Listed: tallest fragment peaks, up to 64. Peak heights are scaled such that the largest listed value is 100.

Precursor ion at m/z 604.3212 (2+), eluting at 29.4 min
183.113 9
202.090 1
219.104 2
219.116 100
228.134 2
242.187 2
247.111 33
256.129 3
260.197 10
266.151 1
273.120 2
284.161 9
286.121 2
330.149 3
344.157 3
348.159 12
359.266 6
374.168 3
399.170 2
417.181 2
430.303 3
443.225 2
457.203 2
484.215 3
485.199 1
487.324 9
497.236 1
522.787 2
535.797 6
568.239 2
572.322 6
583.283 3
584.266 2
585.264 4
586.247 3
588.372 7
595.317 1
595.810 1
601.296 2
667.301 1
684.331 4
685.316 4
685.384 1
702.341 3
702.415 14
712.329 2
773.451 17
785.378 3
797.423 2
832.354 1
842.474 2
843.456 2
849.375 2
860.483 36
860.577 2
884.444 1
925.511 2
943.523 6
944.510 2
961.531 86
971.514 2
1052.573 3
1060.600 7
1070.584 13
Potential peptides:
  M(+15.99)VTSANTGAVLK - confident
PTMs: oxidation on M1
Molecular formula: C50H90N14O18S
Cleavages seen: 10 of 11
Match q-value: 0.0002
From protein: Dihydroxy-acid dehydratase (ilvD, Q8KER4)
Location: 546-557
Organism: Chlorobaculum tepidum
Precursor neutral mass: 1206.628 Da
Peak assignments: {"183.113": "b(2)-CH4SO", "219.116": "a(2)", "228.134": "internal GAV", "242.187": "y(2)-H2O", "247.111": "b(2)", "260.197": "y(2)", "273.120": "internal SAN", "284.161": "b(3)-CH4SO", "330.149": "b(3)-H2O", "344.157": "internal ANTG", "348.159": "b(3)", "359.266": "y(3)", "374.168": "internal TSAN", "417.181": "b(4)-H2O", "430.303": "y(4)", "487.324": "y(5)", "572.322": "precursor-CH4SO^2", "588.372": "y(6)", "595.317": "precursor-H2O^2", "595.810": "precursor-NH3^2", "685.384": "y(7)-NH3", "702.415": "y(7)", "773.451": "y(8)", "785.378": "b(9)-CH4SO", "832.354": "b(9)-NH3", "842.474": "y(9)-H2O", "843.456": "y(9)-NH3", "849.375": "b(9)", "860.483": "y(9)", "884.444": "b(10)-CH4SO", "943.523": "y(10)-H2O", "944.510": "y(10)-NH3", "961.531": "y(10)", "1060.600": "y(11)"}

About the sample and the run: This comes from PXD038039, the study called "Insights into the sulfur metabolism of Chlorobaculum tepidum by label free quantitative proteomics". The sample was taken from Chlorobaculum tepidum TLS. Experimental condition: material: extracellular sulfur globules; time: 20 hours post incubation. The proteins had been digested by trypsin. These are HCD spectra.